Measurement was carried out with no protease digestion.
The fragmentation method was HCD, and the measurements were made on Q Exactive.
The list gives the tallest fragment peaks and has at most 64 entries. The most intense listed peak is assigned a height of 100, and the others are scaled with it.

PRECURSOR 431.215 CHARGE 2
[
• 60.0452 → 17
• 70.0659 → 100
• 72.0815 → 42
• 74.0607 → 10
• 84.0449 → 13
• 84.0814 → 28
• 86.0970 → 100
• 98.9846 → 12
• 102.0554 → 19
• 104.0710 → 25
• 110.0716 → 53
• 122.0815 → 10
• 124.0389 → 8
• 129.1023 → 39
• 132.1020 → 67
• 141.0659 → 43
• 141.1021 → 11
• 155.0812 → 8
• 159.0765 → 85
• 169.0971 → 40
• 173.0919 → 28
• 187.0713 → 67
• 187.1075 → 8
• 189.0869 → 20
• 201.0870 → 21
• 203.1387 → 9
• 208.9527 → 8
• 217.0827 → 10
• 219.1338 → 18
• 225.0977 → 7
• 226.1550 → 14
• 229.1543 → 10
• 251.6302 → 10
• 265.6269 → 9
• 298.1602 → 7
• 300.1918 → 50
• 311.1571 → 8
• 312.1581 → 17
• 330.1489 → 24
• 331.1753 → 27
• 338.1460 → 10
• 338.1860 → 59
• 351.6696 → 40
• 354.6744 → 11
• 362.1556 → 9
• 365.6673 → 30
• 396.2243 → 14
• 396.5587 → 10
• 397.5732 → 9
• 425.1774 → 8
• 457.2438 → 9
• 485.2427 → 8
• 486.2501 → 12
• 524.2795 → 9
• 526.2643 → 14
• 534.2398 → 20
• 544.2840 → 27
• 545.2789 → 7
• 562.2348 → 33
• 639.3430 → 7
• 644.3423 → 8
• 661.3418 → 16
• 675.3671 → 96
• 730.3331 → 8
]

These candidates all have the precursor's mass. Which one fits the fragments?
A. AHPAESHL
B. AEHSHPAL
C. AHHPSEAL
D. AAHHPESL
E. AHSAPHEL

B fits best. Matches (b and y ions) = 4 for A, 13 for B, 6 for C, 4 for D and 3 for E.

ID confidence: very strong, 99%
Assigned peaks: 60.05 is imm. S, 70.07 is imm. P, 84.04 is imm. E-H2O, 86.10 is imm. L/I, 102.06 is imm. E, 110.07 is imm. H, 132.10 is y1, 173.09 is a2, 201.09 is b2, 203.14 is y2, 300.19 is y3, 330.15 is b6^2, 331.18 is y6^2, 338.15 is b3, 362.16 is HSH internal, 365.67 is b7^2, 425.18 is b4, 524.28 is y5, 534.24 is a5, 562.23 is b5, 661.34 is y6, 730.33 is b7